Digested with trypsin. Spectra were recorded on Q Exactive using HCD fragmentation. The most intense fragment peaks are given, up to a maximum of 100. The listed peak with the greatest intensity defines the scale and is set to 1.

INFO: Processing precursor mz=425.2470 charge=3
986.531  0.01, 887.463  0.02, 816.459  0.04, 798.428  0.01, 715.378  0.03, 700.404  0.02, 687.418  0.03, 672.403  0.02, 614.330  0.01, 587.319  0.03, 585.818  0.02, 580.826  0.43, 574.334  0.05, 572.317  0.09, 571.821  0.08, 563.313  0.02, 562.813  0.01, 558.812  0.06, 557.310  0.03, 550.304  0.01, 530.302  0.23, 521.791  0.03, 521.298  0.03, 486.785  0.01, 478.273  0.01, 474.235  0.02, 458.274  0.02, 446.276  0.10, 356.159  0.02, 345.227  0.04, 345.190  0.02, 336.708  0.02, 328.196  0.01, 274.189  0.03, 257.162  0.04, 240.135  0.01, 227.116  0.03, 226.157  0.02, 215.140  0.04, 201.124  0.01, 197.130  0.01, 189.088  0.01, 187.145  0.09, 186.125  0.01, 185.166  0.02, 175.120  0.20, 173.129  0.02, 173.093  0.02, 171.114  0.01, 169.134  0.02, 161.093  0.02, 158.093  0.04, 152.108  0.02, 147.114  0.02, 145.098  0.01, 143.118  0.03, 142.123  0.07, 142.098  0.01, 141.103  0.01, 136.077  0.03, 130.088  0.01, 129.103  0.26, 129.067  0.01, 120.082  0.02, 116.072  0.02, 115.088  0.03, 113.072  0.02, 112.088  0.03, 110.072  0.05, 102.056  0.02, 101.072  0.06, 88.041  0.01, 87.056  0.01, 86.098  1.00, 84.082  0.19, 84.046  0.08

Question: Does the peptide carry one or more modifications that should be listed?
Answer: Modifications to report: none.

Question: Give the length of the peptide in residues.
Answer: Number of residues: 11.

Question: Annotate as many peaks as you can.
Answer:
175.120 y1
274.189 y2
345.227 y3
446.276 y4
574.334 y5
687.418 y6
816.459 y7
486.785 y8^2
530.302 y9^2
580.826 y10^2
215.140 b2
458.274 b4
587.319 b5
700.404 b6
158.093 y1-NH3
257.162 y2-NH3
328.196 y3-NH3
557.310 y5-NH3
478.273 y8-NH3^2
521.298 y9-H2O^2
521.791 y9-NH3^2
571.821 y10-H2O^2
572.317 y10-NH3^2
197.130 b2-H2O
187.145 a2
672.403 a6
143.118 AV-CO internal
145.098 TA-CO internal
161.093 TS-CO internal
171.114 AV internal
173.093 TA internal
189.088 TS internal
345.190 TSR internal
474.235 TSRE internal
84.046 E-H2O immonium
86.098 L/I immonium
101.072 Q immonium
102.056 E immonium
112.088 R-NH3 immonium

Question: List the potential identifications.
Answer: ITSREIQTAVR (firm)

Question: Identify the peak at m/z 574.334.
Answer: Ion: y5. m/z: 574.334. Corresponds to the last 5 residues (QTAVR), charge 1+.

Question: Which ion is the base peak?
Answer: The annotation at m/z 86.098 is L/I immonium, which stands for the immonium ion of leucine or isoleucine.

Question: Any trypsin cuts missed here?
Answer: 1, after R4.

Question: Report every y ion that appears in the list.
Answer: y1, y2, y3, y4, y5, y6, y7, y8, y9 and y10.